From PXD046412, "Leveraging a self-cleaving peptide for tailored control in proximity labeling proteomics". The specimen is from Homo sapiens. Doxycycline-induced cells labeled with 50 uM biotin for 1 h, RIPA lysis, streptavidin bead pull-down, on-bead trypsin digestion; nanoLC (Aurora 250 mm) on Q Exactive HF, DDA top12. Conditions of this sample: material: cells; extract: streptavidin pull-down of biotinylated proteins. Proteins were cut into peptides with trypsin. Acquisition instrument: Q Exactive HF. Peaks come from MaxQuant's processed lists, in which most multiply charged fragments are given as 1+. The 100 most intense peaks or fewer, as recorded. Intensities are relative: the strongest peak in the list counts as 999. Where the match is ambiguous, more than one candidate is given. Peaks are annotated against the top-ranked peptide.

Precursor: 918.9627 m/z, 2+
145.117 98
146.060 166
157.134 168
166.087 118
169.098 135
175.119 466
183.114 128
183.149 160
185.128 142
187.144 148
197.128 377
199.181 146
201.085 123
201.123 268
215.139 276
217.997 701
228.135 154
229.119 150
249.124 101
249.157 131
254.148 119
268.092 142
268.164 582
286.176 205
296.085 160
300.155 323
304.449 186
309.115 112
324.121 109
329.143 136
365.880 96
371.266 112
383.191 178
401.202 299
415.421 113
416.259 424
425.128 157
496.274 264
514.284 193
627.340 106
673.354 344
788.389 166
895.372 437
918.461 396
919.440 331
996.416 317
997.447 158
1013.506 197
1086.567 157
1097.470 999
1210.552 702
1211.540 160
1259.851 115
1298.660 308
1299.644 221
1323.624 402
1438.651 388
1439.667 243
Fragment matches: {"175.119": "y1 +R", "416.259": "y3 +IQ", "673.354": "y6 +AAD", "895.372": "y7 +C[+119.0041]", "996.416": "y8 +T", "1097.470": "y9 +T", "1210.552": "y10 +L", "1323.624": "y11 +I", "1438.651": "y12 +D", "215.139": "b2 +LT", "286.176": "b3 +A", "514.284": "b5 +ID", "197.128": "b2-H2O", "268.164": "b3-H2O", "496.274": "b5-H2O", "187.144": "a2", "157.134": "internal AI-CO", "185.128": "internal AI", "201.123": "internal ID-CO", "229.119": "internal ID", "300.155": "internal AID", "401.202": "internal TAID"}
Peptide: LTAIDILTTC[+119.0041]AADIQR
Chance of being right: 0.90
Modifications: cysteinylation on C10; Formula: C76H133N21O27S2; Monoisotopic mass: 1835.9121 Da; Precursor mass error: -0.7 ppm; Intensity explained: 55%; Bonds covered: 11 of 15; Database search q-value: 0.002; Source protein: U5 small nuclear ribonucleoprotein 200 kDa helicase (SNRNP200, O75643); Protein's organism: Homo sapiens; Order taken from the database: L1-T2, A11-D13, I14-Q15